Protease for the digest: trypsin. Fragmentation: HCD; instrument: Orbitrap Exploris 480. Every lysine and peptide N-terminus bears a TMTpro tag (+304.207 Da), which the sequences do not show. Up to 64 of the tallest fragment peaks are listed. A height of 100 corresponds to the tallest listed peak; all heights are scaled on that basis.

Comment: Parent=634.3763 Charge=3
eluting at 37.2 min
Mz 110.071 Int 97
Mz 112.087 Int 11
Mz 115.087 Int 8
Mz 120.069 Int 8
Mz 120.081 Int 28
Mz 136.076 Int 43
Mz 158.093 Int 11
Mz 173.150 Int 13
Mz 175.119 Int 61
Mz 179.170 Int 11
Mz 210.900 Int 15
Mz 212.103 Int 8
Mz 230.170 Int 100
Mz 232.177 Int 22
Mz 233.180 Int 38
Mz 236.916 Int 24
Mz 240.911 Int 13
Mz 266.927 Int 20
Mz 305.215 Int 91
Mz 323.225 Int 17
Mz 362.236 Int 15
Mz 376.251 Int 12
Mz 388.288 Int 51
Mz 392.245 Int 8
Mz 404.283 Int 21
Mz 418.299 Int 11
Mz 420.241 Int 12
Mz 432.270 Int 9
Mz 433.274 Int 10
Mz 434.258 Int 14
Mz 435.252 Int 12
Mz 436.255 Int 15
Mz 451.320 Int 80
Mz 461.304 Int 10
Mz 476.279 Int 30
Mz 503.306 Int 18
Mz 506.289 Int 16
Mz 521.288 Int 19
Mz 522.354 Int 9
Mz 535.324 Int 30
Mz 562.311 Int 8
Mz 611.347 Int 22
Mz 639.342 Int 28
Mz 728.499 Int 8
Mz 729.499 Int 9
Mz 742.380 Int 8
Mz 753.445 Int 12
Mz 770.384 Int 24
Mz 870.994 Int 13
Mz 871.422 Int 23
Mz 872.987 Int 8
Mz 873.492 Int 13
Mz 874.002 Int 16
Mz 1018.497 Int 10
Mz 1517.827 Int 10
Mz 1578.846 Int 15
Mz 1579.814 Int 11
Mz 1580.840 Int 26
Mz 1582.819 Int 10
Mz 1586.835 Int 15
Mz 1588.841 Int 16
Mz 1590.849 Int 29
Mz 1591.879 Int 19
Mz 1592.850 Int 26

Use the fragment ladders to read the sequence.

Since the precursor at m/z 634.3763 has charge 3+, its neutral mass is 1900.107 Da.

From the N-terminus, the b series, with one proton (1.007) as its origin:
b1 362.236: +361.229 = G with the terminal +304.21
b2 476.279: +114.043 = N
b3 639.342: +163.063 = Y
b4 770.384: +131.042 = M
b6 1018.497: +248.113 = a gap that could be F + T
MH+ minus water minus the last b ion: 864.61 = maybe K(+304.21) + K(+304.21)

Combined: GNYM(248.113 Da)(864.61 Da). These steps give only the mass of each gap.

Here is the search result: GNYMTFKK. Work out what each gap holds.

TF accounts for the 248.113 gap (calc. 248.116).
K[+304.2071]K[+304.2071] accounts for the 864.61 gap (calc. 864.604).
Its calculated mass is 1900.106 Da, and the precursor gives 1900.107.

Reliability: confident
Annotated peaks: 120.08 = imm(F), 136.08 = imm(Y), 305.22 = whole tag, 362.24 = b1, 451.32 = y1, 476.28 = b2, 611.35 = a3, 639.34 = b3, 770.38 = b4, 1018.50 = b6